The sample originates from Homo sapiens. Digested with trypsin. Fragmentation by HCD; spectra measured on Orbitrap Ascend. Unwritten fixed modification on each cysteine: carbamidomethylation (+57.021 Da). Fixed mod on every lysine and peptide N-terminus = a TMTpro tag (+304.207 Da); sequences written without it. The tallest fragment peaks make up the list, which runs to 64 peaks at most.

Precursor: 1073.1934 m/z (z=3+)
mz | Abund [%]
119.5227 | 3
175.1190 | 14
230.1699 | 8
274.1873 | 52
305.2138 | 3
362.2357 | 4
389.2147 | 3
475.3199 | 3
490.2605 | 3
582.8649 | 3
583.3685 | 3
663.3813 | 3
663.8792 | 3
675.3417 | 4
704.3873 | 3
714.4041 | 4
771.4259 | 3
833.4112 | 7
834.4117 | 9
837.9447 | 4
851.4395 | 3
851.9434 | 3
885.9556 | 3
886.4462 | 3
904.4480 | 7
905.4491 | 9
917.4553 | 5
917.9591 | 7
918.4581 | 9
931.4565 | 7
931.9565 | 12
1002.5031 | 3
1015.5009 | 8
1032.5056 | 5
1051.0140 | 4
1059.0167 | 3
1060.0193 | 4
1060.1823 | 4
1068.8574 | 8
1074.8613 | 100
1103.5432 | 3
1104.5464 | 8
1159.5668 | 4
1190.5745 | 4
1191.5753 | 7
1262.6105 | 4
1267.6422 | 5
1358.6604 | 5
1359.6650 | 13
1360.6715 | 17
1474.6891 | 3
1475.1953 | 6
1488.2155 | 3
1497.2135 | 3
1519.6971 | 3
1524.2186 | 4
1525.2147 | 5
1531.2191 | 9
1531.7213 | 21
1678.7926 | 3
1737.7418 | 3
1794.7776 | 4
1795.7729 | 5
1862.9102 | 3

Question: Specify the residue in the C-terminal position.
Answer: R (arginine).

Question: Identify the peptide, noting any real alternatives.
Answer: GLKEQCTGGCCPASAQAGTGQTDVR (very strong, 99%)

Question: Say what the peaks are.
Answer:
mz,ion
175.1190,y1+
274.1873,y2+
305.2138,tag ion
362.2357,b1+
389.2147,y3+
475.3199,b2+
490.2605,y4+
582.8649,b5++
583.3685,b5++ isotope
675.3417,y6+
833.4112,y8+
904.4480,y9+
1032.5056,y10+
1103.5432,y11+
1190.5745,y12+
1358.6604,y14+

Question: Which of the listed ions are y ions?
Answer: y1, y2, y3, y4, y6, y8, y9, y10, y11, y12 and y14.

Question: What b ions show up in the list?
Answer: b1, b2 and b5.